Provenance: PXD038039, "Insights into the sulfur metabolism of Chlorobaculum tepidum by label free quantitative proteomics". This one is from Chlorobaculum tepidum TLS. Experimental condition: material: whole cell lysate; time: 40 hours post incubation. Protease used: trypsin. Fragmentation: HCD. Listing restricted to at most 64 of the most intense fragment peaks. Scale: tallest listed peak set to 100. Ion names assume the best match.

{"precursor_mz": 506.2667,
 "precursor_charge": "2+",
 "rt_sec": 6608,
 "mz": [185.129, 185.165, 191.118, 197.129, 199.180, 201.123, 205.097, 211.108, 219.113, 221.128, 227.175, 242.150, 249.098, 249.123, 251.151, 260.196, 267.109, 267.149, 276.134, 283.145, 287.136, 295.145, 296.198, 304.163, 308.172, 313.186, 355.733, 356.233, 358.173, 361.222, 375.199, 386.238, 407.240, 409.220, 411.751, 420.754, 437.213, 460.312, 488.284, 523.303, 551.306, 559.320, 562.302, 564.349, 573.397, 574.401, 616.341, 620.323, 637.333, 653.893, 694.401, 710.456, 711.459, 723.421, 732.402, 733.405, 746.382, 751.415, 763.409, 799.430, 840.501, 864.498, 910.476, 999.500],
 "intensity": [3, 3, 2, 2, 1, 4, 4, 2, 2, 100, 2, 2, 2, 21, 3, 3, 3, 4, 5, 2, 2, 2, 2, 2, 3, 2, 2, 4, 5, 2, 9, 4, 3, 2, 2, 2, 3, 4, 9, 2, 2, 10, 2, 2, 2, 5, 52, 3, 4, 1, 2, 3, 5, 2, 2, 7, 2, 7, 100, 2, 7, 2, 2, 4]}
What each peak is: AI internal 185.129; FG internal 205.097; a2+ 221.128; GAI internal 242.150; b2+ 249.123; FF-CO internal 267.149; FGA internal 276.134; y2-NH3+ 287.136; FF internal 295.145; y2+ 304.163; GAIA internal 313.186; y3-NH3+ 358.173; y3+ 375.199; y4+ 488.284; y5+ 559.320; y6+ 616.341; b6+ 637.333; y7-NH3+ 746.382; y7+ 763.409; y8+ 910.476
First choice: TFFGAIAER - 0.99
Modified residues: none
Calculated monoisotopic mass: 1010.5185 Da
Error: +0.3 ppm
Backbone bonds with an ion: 7 of 8
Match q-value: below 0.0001
Organism: Chlorobaculum tepidum
Measured neutral mass: 1010.519 Da
Residues the ladder does not order: E8-R9
Probable co-eluting peptide: GLEHLSLLK, charge 2, m/z 505.31; its peaks: y2+ 260.196; b4+ 437.213; y4+ 460.312; y5+ 573.397; y6+ 710.456